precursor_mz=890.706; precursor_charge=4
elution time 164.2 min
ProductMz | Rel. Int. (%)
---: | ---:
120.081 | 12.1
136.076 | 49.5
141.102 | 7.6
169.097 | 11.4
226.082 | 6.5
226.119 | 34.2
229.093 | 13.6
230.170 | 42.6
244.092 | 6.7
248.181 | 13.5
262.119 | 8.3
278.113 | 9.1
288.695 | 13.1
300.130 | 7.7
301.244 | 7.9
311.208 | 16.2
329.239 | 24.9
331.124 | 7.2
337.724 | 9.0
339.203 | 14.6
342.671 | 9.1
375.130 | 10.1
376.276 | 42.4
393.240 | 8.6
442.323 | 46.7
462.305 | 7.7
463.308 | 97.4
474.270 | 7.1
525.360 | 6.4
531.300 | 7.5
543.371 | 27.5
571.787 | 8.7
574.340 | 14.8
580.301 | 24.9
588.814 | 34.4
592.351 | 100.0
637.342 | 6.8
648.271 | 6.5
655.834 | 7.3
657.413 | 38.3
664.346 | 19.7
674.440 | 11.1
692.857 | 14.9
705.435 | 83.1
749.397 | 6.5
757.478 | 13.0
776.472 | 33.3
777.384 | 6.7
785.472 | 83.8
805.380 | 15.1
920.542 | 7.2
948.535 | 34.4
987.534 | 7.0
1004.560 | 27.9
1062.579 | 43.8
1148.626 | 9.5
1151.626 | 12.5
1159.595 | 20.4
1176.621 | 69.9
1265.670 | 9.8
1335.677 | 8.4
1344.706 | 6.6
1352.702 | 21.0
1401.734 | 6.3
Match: (+229.16)-VITNQYNNPAGLYSSENISNFNNALESK(+229.16) (99%)
Mods: a TMT 6/10/11-plex tag on the N-terminus and a TMT 6/10/11-plex tag on K28
Chemical formula: C150[13C]8H245N39[15N]2O52
Monoisotopic mass: 3558.7996 Da
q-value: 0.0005
Order not fixed by the main ion series: P9-A10, L12-I18
Ion assignments:
120.081: F immonium
136.076: Y immonium
141.102: PA-CO internal
169.097: PA internal
226.082: EN-H2O internal
226.119: PAG internal
229.093: NN internal
230.170: tag ion
244.092: EN internal
262.119: NF internal
278.113: YN internal
300.130: NNA internal
301.244: a1
329.239: b1
331.124: SEN internal
339.203: PAGL internal
376.276: y1
442.323: b2
463.308: y2
525.360: b3-H2O
543.371: b3
574.340: y3-H2O
592.351: y3
657.413: b4
705.435: y4
757.478: a5
776.472: y5
785.472: b5
920.542: a6
948.535: b6
987.534: y7-NH3
1004.560: y7
1062.579: b7
1148.626: a8
1151.626: y8
1159.595: b8-NH3
1176.621: b8
1265.670: y9
1335.677: y10-NH3
1344.706: b10
1352.702: y10
1401.734: b11

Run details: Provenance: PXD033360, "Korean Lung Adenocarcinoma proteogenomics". Species of origin: Homo sapiens. Conditions of this sample: material: lung tissue; clinical group: never-smoker lung adenocarcinoma without EGFR or ALK alteration; extract: tryptic peptides, high-pH reversed-phase fraction, global proteome; fraction: 23. Proteins were cut into peptides with trypsin. Run on Q Exactive, fragmented with HCD.